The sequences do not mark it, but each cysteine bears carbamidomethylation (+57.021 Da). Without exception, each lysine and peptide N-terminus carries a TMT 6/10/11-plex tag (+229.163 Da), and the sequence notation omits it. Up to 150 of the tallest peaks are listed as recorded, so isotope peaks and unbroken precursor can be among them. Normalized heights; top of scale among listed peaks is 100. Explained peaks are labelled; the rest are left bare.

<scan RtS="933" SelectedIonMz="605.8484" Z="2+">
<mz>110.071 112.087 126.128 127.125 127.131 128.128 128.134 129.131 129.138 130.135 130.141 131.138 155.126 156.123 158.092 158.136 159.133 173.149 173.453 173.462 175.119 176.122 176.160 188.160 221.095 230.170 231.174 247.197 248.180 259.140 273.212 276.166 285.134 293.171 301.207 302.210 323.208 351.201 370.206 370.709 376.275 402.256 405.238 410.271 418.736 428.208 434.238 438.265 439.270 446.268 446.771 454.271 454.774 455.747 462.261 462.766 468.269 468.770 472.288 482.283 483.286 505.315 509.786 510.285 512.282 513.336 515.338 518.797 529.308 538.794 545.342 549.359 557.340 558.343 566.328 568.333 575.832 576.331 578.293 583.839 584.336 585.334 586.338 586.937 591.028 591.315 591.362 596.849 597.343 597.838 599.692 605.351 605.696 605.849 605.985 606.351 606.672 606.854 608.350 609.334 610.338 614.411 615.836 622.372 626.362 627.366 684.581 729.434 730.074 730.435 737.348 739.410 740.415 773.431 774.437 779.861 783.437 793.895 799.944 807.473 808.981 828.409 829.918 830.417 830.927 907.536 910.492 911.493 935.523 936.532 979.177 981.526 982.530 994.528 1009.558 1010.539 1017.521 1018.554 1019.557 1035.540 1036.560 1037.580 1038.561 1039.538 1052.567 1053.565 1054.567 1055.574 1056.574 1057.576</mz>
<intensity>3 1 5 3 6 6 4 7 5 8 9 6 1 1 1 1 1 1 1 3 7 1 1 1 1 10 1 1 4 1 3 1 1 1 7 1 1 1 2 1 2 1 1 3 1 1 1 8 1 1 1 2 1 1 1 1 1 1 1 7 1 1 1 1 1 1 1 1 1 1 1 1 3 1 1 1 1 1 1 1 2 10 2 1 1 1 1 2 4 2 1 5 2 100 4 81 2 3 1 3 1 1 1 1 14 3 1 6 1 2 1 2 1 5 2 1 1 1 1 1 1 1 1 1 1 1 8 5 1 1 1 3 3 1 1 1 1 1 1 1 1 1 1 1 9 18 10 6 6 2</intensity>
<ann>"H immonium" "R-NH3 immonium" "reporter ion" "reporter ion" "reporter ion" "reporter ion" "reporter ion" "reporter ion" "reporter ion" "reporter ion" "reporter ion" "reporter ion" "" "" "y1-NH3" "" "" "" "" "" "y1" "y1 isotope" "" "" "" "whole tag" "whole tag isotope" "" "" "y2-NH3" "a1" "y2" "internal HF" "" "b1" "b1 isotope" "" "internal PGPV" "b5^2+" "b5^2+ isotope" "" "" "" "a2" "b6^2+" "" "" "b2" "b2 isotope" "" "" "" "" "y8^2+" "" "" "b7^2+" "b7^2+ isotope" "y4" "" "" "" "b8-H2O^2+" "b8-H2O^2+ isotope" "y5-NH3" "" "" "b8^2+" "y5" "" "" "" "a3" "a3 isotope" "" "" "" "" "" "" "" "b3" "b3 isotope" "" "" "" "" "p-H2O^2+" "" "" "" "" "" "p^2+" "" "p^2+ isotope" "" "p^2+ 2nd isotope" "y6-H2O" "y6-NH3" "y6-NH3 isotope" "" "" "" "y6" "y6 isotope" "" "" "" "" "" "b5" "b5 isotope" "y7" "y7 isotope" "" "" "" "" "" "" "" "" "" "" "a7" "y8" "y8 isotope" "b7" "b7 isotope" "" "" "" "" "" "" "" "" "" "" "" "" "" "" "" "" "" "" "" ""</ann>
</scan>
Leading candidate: AHFPGPVTR
Estimated probability: 99%
Next best: n/a
Modifications: only the fixed ones
Elemental formula: C53[13C]4H88N15[15N]O13
Monoisotopic mass: 1209.6821 Da
Precursor error: +0.1 ppm
Matched intensity: 70%
Bonds covered: 8 of 8
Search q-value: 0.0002
Observed mass: 1209.682 Da

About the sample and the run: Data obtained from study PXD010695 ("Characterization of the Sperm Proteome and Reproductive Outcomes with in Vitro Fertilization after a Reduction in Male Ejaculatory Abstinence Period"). Derived from Homo sapiens. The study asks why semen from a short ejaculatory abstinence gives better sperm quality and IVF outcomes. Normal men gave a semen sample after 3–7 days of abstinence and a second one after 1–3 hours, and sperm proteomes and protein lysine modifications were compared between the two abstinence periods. Experimental condition: material: sperm from semen; clinical group: normal. Proteins were digested with trypsin. These are HCD spectra acquired on Orbitrap Fusion.